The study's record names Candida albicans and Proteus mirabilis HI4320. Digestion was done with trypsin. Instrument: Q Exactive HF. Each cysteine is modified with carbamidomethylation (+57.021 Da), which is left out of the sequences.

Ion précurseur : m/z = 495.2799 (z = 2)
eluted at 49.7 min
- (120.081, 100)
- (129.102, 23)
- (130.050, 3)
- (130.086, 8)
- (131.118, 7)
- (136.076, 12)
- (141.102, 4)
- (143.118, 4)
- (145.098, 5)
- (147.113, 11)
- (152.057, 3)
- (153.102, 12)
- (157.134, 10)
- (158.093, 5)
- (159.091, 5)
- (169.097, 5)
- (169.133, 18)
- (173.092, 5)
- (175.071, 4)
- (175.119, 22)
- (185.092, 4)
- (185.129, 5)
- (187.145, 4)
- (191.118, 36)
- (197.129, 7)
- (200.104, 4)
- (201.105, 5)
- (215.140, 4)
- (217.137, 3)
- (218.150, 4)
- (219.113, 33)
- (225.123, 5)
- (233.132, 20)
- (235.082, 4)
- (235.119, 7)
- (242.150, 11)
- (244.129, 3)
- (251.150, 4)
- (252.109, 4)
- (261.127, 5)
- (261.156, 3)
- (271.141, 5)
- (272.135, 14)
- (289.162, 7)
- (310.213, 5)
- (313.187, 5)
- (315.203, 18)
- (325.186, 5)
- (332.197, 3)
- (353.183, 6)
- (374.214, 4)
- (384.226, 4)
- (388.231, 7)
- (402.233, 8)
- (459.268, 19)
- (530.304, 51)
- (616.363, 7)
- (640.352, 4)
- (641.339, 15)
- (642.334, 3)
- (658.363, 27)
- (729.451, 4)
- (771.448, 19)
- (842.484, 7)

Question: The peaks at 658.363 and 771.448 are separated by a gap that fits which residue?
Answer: The separation is 113.085, consistent with leucine or isoleucine (L/I) at residue mass 113.084.

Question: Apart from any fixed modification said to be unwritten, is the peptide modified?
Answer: No, there is none to report.

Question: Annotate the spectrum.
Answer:
ion	m/z
imm(F)	120.081
internal-AL-28	157.134
y1-17	158.093
y1	175.119
internal-AL	185.129
a2	191.118
internal-QA	200.104
b2-18	201.105
b2	219.113
internal-LQ	242.150
internal-QAA	271.141
y2-17	272.135
y2	289.162
internal-ALQ	313.187
b3	332.197
internal-ALQA	384.226
y3	388.231
y4	459.268
y5	530.304
y6-17	641.339
y6	658.363
y7	771.448
y8	842.484

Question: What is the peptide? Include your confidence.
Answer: FALQAAVNR
Probability: 99%
Alternatives: n/a

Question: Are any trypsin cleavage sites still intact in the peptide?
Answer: None.